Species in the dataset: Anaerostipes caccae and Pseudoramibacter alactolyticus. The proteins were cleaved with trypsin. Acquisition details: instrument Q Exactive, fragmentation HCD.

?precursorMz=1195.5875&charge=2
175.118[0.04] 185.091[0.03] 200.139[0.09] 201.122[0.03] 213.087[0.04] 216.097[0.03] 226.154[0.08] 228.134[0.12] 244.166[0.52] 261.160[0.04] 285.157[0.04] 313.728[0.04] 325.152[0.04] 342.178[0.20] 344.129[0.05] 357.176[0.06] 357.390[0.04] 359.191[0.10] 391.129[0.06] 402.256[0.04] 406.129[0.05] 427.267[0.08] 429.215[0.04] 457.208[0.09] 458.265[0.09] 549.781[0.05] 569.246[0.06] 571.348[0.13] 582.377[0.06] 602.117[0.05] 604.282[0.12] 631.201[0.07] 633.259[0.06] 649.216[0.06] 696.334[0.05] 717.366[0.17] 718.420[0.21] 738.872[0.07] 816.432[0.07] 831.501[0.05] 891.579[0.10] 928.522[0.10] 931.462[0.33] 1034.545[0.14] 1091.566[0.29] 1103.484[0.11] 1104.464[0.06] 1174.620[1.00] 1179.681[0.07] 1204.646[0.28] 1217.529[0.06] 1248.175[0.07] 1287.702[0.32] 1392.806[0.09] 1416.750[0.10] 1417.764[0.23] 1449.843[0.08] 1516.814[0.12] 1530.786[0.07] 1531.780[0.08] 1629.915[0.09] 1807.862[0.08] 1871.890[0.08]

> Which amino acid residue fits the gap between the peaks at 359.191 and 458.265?
That is a gap of 99.074, so it matches valine (V) (residue mass 99.068).

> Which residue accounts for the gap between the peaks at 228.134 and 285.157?
Observed 57.023, residue mass 57.021, matched to glycine (G).

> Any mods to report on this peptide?
Yes. Reportable: oxidation on M8.

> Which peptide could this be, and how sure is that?
#1 NLGGIEEM[+15.9949]NEIPDMIFIVDPK (prob. 99%)

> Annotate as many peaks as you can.
y2 = 244.166; y3 = 359.191; y4 = 458.265; y5 = 571.348; y6 = 718.420; y7 = 831.501; y10 = 1174.620; y11 = 1287.702; y12 = 1416.750; y13 = 1530.786; b2 = 228.134; b3 = 285.157; b4 = 342.178; b10 = 1103.484; y2-H2O = 226.154; b4-NH3 = 325.152; a2 = 200.139; internal PD-CO = 185.091; internal PD = 213.087; internal IF = 261.160; internal PDM = 344.129; internal NEI = 357.176; internal EM[+15.9949]N = 391.129; internal EEM[+15.9949] = 406.129; internal PDMIF = 604.282; internal PDMIFI = 717.366; y13 isotope = 1531.780

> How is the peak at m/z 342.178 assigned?
The ion b4 gives the peak at m/z 342.178; it corresponds to the first 4 residues (NLGG), charge 1+.

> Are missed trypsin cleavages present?
Zero.

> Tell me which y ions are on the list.
y2, y3, y4, y5, y6, y7, y10, y11, y12 and y13.